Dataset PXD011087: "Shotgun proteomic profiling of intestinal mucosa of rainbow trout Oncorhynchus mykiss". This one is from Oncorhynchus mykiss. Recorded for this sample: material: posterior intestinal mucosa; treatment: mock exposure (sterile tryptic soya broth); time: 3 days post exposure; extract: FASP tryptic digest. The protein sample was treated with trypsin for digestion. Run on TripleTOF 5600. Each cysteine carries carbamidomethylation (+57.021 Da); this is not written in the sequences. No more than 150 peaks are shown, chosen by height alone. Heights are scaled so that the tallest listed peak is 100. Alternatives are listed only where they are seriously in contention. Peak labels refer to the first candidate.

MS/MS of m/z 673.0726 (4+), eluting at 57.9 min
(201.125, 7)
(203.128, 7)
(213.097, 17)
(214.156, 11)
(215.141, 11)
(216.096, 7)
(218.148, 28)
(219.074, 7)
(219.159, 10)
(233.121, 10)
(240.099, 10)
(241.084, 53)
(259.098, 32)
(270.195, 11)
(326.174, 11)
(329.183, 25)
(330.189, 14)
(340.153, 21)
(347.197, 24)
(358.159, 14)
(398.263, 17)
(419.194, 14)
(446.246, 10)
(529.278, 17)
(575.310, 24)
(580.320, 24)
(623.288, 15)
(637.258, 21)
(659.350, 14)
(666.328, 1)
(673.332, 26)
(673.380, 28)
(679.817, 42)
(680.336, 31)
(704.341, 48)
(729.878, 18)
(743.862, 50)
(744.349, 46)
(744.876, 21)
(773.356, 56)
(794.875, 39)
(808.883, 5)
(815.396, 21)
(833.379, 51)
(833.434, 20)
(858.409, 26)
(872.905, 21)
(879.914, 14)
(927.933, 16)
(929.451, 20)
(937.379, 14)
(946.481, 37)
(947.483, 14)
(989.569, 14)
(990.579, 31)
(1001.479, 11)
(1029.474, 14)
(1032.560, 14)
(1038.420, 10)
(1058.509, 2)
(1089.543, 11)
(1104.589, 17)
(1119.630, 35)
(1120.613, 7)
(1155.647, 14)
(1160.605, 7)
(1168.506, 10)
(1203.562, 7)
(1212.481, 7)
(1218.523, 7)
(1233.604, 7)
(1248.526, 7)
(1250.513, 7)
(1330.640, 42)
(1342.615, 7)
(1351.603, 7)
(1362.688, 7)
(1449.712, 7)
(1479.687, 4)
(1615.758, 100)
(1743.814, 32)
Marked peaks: y2 218.148; y3 347.197; y5 575.310; y6 704.341; y7 833.379; y8 946.481; y10 1203.562; y11^2 666.328; b2 270.195; b6 773.356; b10^2 623.288; b11^2 679.817; b12^2 743.862; b13 1615.758; b14 1743.814; y2-17 201.125; y3-18 329.183; y7-18 815.396; y8-17 929.451; y8 13C 947.483
Interpretation: LRQMEDDRNSLQEQLEEEVEAK, 99%
Chemical formula: C109H181N33O44S
Calculated monoisotopic mass: 2688.2661 Da
Precursor mass error: -1.8 ppm
Precursor neutral mass: 2688.261 Da